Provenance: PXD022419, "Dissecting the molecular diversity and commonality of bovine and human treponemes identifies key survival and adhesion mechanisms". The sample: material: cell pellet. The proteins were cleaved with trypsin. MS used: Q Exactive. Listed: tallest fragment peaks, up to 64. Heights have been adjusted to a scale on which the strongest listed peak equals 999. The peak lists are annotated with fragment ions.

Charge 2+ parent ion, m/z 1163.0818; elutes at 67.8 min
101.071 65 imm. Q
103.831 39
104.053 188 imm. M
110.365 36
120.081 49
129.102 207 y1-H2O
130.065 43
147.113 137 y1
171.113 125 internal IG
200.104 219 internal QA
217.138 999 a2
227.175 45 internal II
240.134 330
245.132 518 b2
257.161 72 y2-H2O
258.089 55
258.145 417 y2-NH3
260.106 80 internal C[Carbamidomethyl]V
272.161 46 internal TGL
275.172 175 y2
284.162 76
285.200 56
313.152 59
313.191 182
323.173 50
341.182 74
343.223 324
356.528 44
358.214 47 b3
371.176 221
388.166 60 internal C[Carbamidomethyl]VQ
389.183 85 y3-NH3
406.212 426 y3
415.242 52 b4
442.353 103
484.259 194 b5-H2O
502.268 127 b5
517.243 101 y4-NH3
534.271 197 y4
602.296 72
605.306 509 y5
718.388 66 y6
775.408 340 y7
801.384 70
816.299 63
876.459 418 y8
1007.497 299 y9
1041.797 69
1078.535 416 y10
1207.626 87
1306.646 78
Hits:
1. MIIGSLTSGC[Carbamidomethyl]VQAMTGLAQMQK 0.99
Mods: carbamidomethylation on C10 | Elemental formula: C96H169N27O31S4 | Calculated monoisotopic mass: 2324.1361 Da | Explained intensity: 75% | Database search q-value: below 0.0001 | Precursor neutral mass: 2324.149 Da